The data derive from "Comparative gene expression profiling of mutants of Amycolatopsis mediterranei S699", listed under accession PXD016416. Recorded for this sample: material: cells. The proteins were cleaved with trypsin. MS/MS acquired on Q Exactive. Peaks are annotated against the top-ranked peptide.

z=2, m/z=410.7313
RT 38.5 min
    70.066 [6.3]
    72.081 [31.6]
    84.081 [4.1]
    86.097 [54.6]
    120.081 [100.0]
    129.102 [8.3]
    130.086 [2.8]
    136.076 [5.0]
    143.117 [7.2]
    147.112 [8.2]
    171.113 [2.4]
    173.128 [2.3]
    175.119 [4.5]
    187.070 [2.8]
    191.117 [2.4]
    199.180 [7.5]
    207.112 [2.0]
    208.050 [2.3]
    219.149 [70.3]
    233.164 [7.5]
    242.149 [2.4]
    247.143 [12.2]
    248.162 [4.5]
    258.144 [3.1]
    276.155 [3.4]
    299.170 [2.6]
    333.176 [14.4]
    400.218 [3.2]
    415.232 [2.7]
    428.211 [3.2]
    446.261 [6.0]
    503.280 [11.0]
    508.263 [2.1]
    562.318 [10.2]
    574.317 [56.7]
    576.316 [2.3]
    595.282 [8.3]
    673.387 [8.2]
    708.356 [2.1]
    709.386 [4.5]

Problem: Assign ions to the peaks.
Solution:
147.112 y1
276.155 y2
333.176 y3
446.261 y4
503.280 y5
574.317 y6
673.387 y7
247.143 b2
129.102 y1-H2O
130.086 y1-NH3
258.144 y2-H2O
219.149 a2
143.117 int VA-CO
171.113 int VA
187.070 int GE
242.149 int AGL
299.170 int AGLG
72.081 imm V
84.081 imm K-NH3
86.097 imm L/I
120.081 imm F

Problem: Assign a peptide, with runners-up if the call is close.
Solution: FVAGLGEK
Conf.: high, 99%

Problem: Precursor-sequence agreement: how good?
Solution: Calculated m/z: 410.7318; error: -1.2 ppm.

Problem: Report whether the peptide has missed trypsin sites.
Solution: No missed sites.